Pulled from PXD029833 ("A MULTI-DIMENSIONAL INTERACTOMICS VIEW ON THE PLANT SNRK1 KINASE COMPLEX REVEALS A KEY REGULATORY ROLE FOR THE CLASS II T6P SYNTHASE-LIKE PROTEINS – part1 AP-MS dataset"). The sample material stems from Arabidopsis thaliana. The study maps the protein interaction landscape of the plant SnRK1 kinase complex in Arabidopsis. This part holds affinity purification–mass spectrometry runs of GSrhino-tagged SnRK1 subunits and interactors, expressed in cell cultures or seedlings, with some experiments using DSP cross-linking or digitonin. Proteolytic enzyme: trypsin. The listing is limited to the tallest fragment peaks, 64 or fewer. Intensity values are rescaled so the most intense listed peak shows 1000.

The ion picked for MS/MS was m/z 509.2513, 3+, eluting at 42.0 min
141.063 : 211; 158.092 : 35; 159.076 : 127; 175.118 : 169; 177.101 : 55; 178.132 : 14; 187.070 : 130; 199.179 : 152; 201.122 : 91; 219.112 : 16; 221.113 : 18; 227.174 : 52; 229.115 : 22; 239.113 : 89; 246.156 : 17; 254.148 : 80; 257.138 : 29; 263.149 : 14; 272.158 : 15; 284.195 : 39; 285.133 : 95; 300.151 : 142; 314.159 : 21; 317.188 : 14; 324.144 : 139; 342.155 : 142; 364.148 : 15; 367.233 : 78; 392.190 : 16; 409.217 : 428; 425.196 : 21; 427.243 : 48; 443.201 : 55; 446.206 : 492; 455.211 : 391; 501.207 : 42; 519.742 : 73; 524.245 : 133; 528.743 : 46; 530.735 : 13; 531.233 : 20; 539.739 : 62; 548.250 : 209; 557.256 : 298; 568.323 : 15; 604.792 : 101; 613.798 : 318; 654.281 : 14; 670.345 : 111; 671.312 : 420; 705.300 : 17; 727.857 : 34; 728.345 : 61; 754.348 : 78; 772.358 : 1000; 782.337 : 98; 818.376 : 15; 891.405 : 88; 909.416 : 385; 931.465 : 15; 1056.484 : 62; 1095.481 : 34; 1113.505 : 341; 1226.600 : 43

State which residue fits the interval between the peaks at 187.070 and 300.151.
A difference of 113.081 is observed; it matches leucine or isoleucine (L/I), residue mass 113.084.

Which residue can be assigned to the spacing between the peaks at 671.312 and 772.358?
Here the gap is 101.046, a match for threonine (T) with its residue mass of 101.048.

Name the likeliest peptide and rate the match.
ADLIGFHTFDYAR, secure, 99%

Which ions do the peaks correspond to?
772.358: y6
446.206: y7-H2O²⁺
409.217: y3
671.312: y5
455.211: y7²⁺
909.416: y7
1113.505: y9
613.798: y10²⁺
557.256: y9²⁺
548.250: y9-H2O²⁺
175.118: y1
199.179: int(LI-CO)
300.151: b3
342.155: int(GFH)
524.245: y4
187.070: b2
159.076: a2
670.345: y11²⁺
604.792: y10-H2O²⁺
285.133: int(FH)
239.113: int(HT)
891.405: y7-H2O
754.348: y6-H2O
519.742: y8-H2O²⁺
1056.484: y8
443.201: int(GFHT)
227.174: int(LI)
528.743: y8²⁺
1226.600: y10
501.207: int(HTFD)
284.195: int(LIG)
158.092: y1-NH3
727.857: y12²⁺
257.138: int(FH-CO)
246.156: y2
392.190: y3-NH3
364.148: int(TFD)
272.158: a3
654.281: y5-NH3

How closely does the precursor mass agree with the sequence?
Taking 509.2527 as the calculated m/z, the error equals -2.7 ppm.